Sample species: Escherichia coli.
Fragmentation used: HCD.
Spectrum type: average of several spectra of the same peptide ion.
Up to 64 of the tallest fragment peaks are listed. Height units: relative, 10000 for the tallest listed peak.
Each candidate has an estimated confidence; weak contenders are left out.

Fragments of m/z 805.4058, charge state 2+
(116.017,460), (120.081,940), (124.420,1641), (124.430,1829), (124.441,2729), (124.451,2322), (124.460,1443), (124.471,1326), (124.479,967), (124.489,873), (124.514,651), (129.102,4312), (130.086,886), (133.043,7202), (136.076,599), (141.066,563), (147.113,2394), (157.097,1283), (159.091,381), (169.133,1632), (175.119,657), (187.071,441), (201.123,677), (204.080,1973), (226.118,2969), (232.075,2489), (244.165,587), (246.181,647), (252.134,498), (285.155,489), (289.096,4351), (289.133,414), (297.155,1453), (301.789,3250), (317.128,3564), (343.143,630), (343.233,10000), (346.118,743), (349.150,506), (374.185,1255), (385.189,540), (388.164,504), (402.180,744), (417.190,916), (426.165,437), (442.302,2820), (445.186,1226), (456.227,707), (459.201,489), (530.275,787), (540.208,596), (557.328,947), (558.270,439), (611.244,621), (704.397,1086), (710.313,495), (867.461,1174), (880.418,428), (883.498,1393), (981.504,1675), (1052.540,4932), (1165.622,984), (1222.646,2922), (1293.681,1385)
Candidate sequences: {"GVC(cam)AGIANYFDVPVK": "99%"}
Bonds covered: 13 of 14
Source protein: Phage shock protein C (pspC, P0AFN2)
Protein positions: 21-35
Species: Escherichia coli
Stretches of unproven order: G1-V2
Marked peaks:
imm(F): 120.081
a2: 129.102
y1-NH3: 130.086
imm(C(cam)): 133.043
imm(Y): 136.076
y1: 147.113
b2: 157.097
int C(cam)A-CO: 204.080
int C(cam)A: 232.075
y2: 246.181
int C(cam)AG: 289.096
a3: 289.133
b3: 317.128
y3: 343.233
int ANY: 349.150
b4: 388.164
int C(cam)AGI: 402.180
a5: 417.190
int YFD: 426.165
y4: 442.302
b5: 445.186
a6: 530.275
int NYFD: 540.208
y5: 557.328
b6: 558.270
y6: 704.397
y7: 867.461
y8: 981.504
y9: 1052.540
y10: 1165.622
y11: 1222.646
y12: 1293.681